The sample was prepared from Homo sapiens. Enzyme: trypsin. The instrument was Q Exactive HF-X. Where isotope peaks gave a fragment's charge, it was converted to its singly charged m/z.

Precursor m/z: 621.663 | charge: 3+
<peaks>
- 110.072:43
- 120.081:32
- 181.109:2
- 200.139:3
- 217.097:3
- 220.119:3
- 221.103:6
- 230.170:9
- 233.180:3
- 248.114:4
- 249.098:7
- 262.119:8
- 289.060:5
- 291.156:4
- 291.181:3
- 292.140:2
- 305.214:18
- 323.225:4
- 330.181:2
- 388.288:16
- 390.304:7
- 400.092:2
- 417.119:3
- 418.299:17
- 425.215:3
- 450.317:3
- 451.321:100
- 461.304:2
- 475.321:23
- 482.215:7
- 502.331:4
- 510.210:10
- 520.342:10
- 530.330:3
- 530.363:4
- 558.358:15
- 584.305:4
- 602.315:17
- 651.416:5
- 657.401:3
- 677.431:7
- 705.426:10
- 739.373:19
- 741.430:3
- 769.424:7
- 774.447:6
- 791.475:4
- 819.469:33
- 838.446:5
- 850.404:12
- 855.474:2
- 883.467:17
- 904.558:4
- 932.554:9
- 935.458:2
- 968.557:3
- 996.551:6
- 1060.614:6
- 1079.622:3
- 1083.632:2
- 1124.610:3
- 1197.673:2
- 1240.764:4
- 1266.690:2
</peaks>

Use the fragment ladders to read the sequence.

The precursor m/z of 621.663 at charge 3+ translates to a neutral mass of 1861.967 Da.

y ladder, read from the C-terminal end, beginning with water plus a proton (19.018):
y1 451.321: +432.303 = K(+304.21)
y2 602.315: +150.994 = C(+47.98)
y3 739.373: +137.058 = H
MH+ exceeds the last y ion by 1123.60, corresponding to residues left unassigned

The b-ion series, read from the N-terminus, with a start of 1.007 (one proton):
b1 418.299: +417.292 = L/I with the terminal +304.21
b2 475.321: +57.022 = G
b4 769.424: +294.103 = possibly F + M(+15.99), or M + Y
b5 883.467: +114.043 = N
b6 996.551: +113.084 = L/I
b7 1124.610: +128.059 = Q
From the last b ion to the whole peptide (MH+ - H2O): 720.35 = residues left unassigned

Putting the steps together: (+304.21)-LG(294.103 Da)NLQHC(+47.98)K(+304.21). This is not a full sequence. Read L as L or I.

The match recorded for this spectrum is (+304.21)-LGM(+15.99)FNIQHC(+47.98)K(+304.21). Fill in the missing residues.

294.103: M(+15.99)F, 294.104 by calculation
Total: 1861.968 Da calculated, 1861.967 Da from the precursor.

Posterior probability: 0.90
Labelled peaks:
- y1, 451.321
- y2, 602.315
- y3, 739.373
- b1, 418.299
- b2, 475.321
- b4, 769.424
- b5, 883.467
- b6, 996.551
- b7, 1124.610
- y2-18, 584.305
- y4-17, 850.404
- b3-64, 558.358
- b4-64, 705.426
- b5-64, 819.469
- b6-64, 932.554
- b7-64, 1060.614
- b8-64, 1197.673
- a1, 390.304
- a4, 741.430
- a5, 855.474
- a6, 968.557
- int. FN, 262.119
- int. HC(+47.98), 289.060
- int. QHC(+47.98), 417.119
- immonium H, 110.072
- immonium F, 120.081
- whole tag, 305.214